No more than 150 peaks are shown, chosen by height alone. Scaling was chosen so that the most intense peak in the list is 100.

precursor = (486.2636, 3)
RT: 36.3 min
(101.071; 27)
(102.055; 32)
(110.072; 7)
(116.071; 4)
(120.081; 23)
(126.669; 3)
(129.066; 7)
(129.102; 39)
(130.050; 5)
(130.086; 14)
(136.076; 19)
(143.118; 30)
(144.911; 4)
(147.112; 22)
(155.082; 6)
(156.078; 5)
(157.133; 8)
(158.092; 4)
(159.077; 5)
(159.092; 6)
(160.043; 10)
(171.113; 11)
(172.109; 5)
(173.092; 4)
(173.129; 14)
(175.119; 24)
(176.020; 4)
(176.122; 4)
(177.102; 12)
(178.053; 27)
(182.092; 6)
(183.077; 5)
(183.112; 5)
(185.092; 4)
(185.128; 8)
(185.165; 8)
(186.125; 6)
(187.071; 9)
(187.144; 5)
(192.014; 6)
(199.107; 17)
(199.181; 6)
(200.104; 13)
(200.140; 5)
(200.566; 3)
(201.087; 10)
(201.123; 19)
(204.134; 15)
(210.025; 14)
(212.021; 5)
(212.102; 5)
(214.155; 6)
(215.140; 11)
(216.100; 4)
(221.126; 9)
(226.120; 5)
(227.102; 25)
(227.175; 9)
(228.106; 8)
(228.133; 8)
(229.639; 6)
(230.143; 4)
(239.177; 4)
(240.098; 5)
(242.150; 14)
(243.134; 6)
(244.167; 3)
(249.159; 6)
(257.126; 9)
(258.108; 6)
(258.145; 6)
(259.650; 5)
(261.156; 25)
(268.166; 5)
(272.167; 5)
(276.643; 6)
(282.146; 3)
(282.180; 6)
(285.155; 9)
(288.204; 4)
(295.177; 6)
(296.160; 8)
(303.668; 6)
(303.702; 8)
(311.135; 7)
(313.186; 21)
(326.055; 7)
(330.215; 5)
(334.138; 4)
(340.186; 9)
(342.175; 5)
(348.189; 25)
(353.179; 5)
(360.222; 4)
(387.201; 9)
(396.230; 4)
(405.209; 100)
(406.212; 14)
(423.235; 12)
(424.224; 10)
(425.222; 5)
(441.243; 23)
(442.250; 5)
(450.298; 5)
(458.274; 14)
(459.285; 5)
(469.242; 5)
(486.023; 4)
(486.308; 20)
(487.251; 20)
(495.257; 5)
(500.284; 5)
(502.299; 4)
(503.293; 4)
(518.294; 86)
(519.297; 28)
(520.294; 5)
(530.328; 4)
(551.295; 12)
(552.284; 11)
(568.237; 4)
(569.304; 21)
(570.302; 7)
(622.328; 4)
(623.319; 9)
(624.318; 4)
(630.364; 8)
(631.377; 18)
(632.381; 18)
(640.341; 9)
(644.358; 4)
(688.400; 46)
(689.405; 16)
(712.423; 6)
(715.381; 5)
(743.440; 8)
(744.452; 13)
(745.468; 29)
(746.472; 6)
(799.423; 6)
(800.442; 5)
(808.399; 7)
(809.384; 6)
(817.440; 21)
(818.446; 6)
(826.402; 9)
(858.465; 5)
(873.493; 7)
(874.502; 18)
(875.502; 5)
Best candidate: QALQQAEGIIGSGGK
How sure: 0.99
Elemental formula: C61H105N19O22
Monoisotopic mass: 1455.7682 Da
Error: +0.6 ppm
Explained intensity: 54%
Backbone bonds with an ion: 13 of 14
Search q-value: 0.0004
Observed mass: 1455.769 Da
Stretches of unproven order: Q1-A2
Peak assignments:
147.112	y1
204.134	y2
261.156	y3
348.189	y4
405.209	y5
518.294	y6
259.650	y6²⁺
631.377	y7
688.400	y8
817.440	y9
200.104	b2
313.186	b3
441.243	b4
569.304	b5
640.341	b6
826.402	b8
129.102	y1-H2O
130.086	y1-NH3
186.125	y2-H2O
387.201	y5-H2O
500.284	y6-H2O
182.092	b2-H2O
183.077	b2-NH3
295.177	b3-H2O
296.160	b3-NH3
423.235	b4-H2O
551.295	b5-H2O
622.328	b6-H2O
623.319	b6-NH3
808.399	b8-H2O
809.384	b8-NH3
101.071	a1
172.109	a2
143.118	int(GI-CO)
157.133	int(AL-CO)
159.077	int(EG-CO)
171.113	int(GI)
173.092	int(AE-CO)
185.128	int(AL)
187.071	int(EG)
199.181	int(II-CO)
201.087	int(AE)
214.155	int(LQ-CO)
227.175	int(II)
240.098	int(AEG-H2O)
242.150	int(LQ)
257.126	int(QQ)
258.108	int(AEG)
258.145	int(IGS)
102.055	E immonium
406.212	y5 13C
442.250	b4 13C
519.297	y6 13C
624.318	b6-NH3 13C
689.405	y8 13C
818.446	y9 13C

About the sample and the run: Protease: trypsin. Run on Q Exactive.